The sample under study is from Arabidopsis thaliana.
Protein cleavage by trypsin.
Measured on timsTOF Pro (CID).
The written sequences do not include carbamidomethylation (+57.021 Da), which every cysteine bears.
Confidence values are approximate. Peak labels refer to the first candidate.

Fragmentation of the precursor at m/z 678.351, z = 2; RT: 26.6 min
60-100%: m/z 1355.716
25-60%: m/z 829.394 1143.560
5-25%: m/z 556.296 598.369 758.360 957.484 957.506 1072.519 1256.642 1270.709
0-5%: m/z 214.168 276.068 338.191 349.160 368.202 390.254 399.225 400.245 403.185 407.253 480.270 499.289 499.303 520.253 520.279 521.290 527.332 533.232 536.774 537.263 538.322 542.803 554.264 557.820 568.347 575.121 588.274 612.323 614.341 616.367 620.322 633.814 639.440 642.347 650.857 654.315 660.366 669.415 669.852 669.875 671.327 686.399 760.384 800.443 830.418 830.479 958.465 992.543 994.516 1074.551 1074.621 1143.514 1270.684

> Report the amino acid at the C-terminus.
Arginine (R).

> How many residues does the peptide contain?
Peptide length = 12 residues.

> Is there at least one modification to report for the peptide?
No reportable modification.

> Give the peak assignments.
338.19: y2+ +YR
556.30: y4+ +AF
671.33: y5+ +D
758.36: y6+ +S
829.39: y7+ +A
957.48: y8+ +K
1072.52: y9+ +D
1143.56: y10+ +A
1256.64: y11+ +L
399.23: b4+
527.33: b5+ +K
598.37: b6+ +A
620.32: y11-NH3++
669.85: prec-NH3++
1355.72: prec+

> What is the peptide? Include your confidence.
VLADKASDAFYR
Estimated probability: 0.99

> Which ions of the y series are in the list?
y2, y4, y5, y6, y7, y8, y9, y10 and y11.

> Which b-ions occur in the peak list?
b4, b5 and b6.

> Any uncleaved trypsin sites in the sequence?
1, after K5.

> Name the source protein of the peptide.
Hypersensitive-induced response protein 3 (HIR3, Q9SRH6), residues 78 to 89.